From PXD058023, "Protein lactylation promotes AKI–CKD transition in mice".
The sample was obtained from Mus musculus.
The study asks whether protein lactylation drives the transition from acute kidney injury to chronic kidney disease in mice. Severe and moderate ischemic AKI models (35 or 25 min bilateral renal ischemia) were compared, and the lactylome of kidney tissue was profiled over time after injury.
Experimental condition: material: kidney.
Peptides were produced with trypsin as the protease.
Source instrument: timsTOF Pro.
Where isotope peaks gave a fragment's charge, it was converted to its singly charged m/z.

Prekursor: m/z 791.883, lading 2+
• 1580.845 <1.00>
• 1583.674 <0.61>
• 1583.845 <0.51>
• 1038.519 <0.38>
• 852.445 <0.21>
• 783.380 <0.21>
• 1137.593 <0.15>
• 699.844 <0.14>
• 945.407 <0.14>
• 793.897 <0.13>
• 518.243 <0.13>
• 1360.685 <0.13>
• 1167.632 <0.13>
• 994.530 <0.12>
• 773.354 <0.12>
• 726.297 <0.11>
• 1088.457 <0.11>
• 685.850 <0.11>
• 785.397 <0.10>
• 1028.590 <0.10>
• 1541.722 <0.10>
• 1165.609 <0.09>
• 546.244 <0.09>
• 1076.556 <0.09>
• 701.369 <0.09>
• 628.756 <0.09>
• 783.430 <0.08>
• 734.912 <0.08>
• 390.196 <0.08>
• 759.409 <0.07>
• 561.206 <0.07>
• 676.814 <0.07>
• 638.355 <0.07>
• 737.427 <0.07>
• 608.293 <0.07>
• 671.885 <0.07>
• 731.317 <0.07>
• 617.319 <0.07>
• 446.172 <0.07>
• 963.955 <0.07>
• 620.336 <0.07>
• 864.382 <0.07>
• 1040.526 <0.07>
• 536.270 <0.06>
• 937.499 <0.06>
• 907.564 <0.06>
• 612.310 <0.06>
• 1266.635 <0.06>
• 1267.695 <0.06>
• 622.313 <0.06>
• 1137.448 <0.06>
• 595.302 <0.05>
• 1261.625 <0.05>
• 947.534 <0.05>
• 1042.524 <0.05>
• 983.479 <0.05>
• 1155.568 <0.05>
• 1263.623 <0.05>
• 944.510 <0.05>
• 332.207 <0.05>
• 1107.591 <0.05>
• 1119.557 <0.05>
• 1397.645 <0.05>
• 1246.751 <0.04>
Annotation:
638.36	y4
737.43	y5
852.45	y6
1038.52	y7
1137.59	y8
1266.64	y9
446.17	b4
731.32	b6
945.41	b8
620.34	y4-H2O
783.38	parent-NH3 2+
Top candidate: GQMEVWDVK(+86.04)NYK, probability 75% / GQMEVWDVKNYK(+86.04), probability 15%
The site of the modification is ambiguous.
Organism: Mus musculus